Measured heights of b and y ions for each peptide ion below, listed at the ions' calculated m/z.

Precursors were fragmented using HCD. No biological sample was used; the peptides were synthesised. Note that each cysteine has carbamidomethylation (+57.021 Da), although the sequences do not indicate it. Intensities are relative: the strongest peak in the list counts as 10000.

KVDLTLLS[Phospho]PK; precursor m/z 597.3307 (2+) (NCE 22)
147.113: 455 y1; 228.171: 2386 b2; 244.166: 6476 y2; 343.198: 2046 b3
411.164: 4093 y3; 456.282: 1933 b4; 524.248: 1023 y4; 637.332: 2272 y5
670.413: 1250 b6; 738.380: 3979 y6; 783.497: 2728 b7; 851.464: 3069 y7
966.491: 10000 y8; 1065.559: 7841 y9

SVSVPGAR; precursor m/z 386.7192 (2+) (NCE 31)
175.119: 1000 y1; 187.108: 2300 b2; 200.619: 800 y4(2+); 274.140: 700 b3
303.178: 300 y3; 400.230: 6401 y4; 499.299: 800 y5; 586.331: 10000 y6

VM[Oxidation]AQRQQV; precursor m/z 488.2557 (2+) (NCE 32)
118.086: 200 y1; 247.111: 2500 b2; 318.148: 400 b3; 365.687: 300 b6(2+)
374.203: 1000 y3; 429.716: 400 b7(2+); 438.721: 400 y7(2+); 530.305: 1000 y4
602.308: 400 b5; 658.363: 1899 y5; 729.400: 10000 y6; 858.425: 300 b7
876.436: 1700 y7

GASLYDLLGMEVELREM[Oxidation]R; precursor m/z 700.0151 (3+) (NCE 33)
129.066: 1342 b2; 175.119: 1342 y1; 216.098: 4268 b3; 322.154: 975 y2
329.182: 854 b4; 474.750: 366 y7(2+); 539.271: 488 y8(2+); 604.792: 732 y9(2+)
633.302: 6343 y10(2+); 689.844: 4390 y11(2+); 720.356: 488 b7; 803.900: 7075 y13(2+)
833.440: 366 b8; 885.432: 10000 y14(2+); 941.974: 1342 y15(2+); 985.490: 1097 y16(2+)

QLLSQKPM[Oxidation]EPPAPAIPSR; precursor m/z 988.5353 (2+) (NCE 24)
175.119: 769 y1; 242.150: 1538 b2; 355.234: 769 b3; 359.204: 6152 y3
570.325: 769 b5; 640.378: 4614 y6; 698.420: 3076 b6; 703.877: 1538 y13(2+)
811.422: 2307 y15(2+); 867.964: 1538 y16(2+); 905.520: 10000 y9; 1071.550: 3076 b9
1278.651: 10000 y12; 1336.693: 769 b12; 1406.746: 769 y13; 1617.867: 2307 b15

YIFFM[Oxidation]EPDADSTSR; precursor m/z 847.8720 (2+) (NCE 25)
175.119: 100 y1; 262.151: 200 y2; 277.155: 3501 b2; 363.199: 200 y3
424.223: 2100 b3; 424.691: 200 y8(2+); 450.231: 1000 y4; 562.730: 1600 y10(2+)
565.258: 600 y5; 571.292: 500 b4; 636.264: 1500 y11(2+); 709.798: 5098 y12(2+)
718.327: 700 b5; 751.322: 500 y7; 766.340: 400 y13(2+); 847.370: 1500 b6
848.374: 10000 y8; 977.417: 3899 y9; 1124.452: 3999 y10; 1130.486: 200 b9
1245.513: 100 b10; 1271.521: 3101 y11; 1418.589: 3101 y12; 1433.593: 100 b12

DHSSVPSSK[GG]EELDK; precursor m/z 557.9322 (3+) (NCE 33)
147.113: 4800 y1; 253.093: 8501 b2; 262.140: 3601 y2; 340.125: 2600 b3
375.224: 2200 y3; 427.157: 3201 b4; 438.227: 1200 y6(2+); 481.743: 1200 y7(2+)
504.266: 2300 y4; 520.244: 1899 b9(2+); 526.226: 10000 b5; 573.786: 6899 y9(2+)
633.309: 6001 y5; 797.342: 900 b8; 875.447: 2700 y6; 962.479: 3101 y7
1049.511: 2900 y8; 1146.564: 1500 y9